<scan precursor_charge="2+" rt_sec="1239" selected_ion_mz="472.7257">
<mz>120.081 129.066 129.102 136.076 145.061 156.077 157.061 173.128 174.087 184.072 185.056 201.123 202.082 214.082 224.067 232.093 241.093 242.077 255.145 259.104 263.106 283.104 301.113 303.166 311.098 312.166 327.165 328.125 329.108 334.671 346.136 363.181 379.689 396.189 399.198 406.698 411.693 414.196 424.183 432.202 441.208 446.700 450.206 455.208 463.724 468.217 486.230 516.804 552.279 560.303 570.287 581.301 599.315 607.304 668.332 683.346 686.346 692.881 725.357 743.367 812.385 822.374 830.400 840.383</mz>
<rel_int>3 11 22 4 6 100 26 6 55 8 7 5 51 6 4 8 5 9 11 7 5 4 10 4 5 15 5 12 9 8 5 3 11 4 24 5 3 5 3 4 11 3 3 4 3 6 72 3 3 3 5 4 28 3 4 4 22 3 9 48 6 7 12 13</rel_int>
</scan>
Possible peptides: {"NSGSLSSGVH": "99%"}
Mods: none; Monoisotopic mass: 943.4359 Da; Mass error: +1.0 ppm; Share of listed intensity explained: 76%; Specificity: one end was not made by the enzyme
Annotated peaks:
- int. SG, 145.061
- y1, 156.077
- int. SL-CO, 173.128
- a2, 174.087
- b2-H2O, 184.072
- b2-NH3, 185.056
- int. SL, 201.123
- b2, 202.082
- int. SGS-H2O, 214.082
- int. SGS, 232.093
- b3-H2O, 241.093
- b3-NH3, 242.077
- y2, 255.145
- b3, 259.104
- y3, 312.166
- b4-H2O, 328.125
- b4-NH3, 329.108
- y7-H2O^2+, 334.671
- b4, 346.136
- y8-H2O^2+, 363.181
- y4, 399.198
- y9-H2O^2+, 406.698
- b5-H2O, 441.208
- prec-H2O^2+, 463.724
- y5-H2O, 468.217
- y5, 486.230
- y6-H2O, 581.301
- y6, 599.315
- y7-H2O, 668.332
- y7, 686.346
- y8-H2O, 725.357
- y8, 743.367
- y9-H2O, 812.385
- y9, 830.400

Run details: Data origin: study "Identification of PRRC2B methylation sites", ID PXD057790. Sample origin: Homo sapiens. Anti-HA immunoprecipitation from HEK 293T cells; S-trap digestion with chymotrypsin, reduction and alkylation, Oasis HLB cleanup; nanoAcquity nanoLC on Q Exactive Plus, DDA Top10; Proteome Discoverer search for arginine methylation. For digestion, chymotrypsin was used. Ions fragmented via HCD.